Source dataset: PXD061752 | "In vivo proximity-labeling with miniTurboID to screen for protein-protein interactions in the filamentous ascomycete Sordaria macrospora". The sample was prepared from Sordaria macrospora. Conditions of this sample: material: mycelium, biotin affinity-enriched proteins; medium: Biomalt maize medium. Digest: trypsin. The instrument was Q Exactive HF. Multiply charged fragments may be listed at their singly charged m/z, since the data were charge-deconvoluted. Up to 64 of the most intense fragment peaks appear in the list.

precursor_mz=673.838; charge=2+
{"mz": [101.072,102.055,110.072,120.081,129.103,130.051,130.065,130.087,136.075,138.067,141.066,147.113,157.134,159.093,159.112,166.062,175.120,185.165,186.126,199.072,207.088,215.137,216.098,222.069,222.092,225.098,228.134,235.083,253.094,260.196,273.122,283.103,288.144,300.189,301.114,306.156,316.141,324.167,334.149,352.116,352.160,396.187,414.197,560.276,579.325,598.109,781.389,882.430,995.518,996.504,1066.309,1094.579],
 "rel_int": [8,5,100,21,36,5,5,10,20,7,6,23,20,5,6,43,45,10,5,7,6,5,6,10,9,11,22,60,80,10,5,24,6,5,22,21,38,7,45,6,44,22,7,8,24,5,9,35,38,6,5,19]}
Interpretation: (+27.99)-HSVITSDYIQR
Conf.: fairly confident, 85%
Could also be: HS(+27.99)VITSDYIQR [doubtful, 5%]
Positional isomers that this scan does not fully resolve.
Modified residues: formylation on the N-terminus
Monoisotopic mass: 1345.6626 Da
Bonds covered: 7 of 10
From protein: DUF3835 domain-containing protein (SMACR_05774, A0A8S8ZNG6)
Observed mass: 1345.661 Da
Order not fixed by the main ion series: S6-D7, Y8-Q10
Labelled peaks (top candidate): H immonium 110.072; b2+ 253.094; b2-H2O+ 235.083; b3-H2O+ 334.149; y1+ 175.120; b3+ 352.160; b1+ 166.062; y8+ 995.518; y7+ 882.430; y4+ 579.325; Y immonium 136.075; y9+ 1094.579; a2+ 225.098; y6+ 781.389; Q immonium 101.072; a1+ 138.067; a3+ 324.167; int IT 215.137